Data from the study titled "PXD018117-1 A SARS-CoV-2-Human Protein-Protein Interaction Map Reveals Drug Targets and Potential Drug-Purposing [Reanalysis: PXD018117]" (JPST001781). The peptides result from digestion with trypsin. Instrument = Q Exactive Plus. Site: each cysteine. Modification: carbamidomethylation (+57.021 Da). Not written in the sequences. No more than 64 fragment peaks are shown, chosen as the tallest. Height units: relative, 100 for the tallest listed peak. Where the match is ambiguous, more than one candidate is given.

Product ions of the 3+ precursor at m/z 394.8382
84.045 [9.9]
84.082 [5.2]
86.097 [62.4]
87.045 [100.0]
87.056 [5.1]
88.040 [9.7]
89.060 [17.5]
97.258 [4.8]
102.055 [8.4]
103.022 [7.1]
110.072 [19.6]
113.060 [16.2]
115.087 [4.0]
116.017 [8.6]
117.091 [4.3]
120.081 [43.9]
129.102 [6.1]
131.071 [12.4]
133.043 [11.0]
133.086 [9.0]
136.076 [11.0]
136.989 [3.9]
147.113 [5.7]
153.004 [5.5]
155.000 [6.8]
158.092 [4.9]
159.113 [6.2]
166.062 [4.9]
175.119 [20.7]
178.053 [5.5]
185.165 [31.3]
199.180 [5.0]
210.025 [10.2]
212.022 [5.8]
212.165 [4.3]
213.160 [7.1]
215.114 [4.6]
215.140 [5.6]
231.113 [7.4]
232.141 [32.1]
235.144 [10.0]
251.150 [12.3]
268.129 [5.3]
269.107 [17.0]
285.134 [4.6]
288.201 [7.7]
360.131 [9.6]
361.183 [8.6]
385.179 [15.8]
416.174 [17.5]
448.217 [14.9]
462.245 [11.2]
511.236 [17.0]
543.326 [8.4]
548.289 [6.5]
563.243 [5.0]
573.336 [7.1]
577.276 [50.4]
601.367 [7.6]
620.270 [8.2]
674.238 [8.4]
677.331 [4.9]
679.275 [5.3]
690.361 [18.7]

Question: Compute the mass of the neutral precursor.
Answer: 1181.493 Da, from (m/z − 1.00728) × 3.

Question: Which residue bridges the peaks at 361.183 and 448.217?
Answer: With a residue mass of 87.032, serine (S) matches the gap of 87.034.

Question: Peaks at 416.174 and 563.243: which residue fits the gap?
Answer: The gap comes to 147.069. The residue that fits is phenylalanine (F), residue mass 147.068.

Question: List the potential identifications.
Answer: MHFFGDSEGR
Confidence: secure, 99%

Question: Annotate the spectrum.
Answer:
y1	175.12
y2	232.14
y3	361.18
y4	448.22
b2	269.11
b3	416.17
b4	563.24
b5	620.27
y1-NH3	158.09
y2-NH3	215.11
imm(E-H2O)	84.05
imm(D)	88.04
imm(E)	102.06
imm(H)	110.07
imm(F)	120.08

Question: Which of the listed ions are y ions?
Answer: y1, y2, y3 and y4.

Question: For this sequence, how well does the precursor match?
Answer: The calculated value is m/z 394.8381, and the resulting error is +0.3 ppm.

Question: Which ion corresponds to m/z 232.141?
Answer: The ion y2 gives the peak at m/z 232.141; it corresponds to the last 2 residues (GR), charge 1+.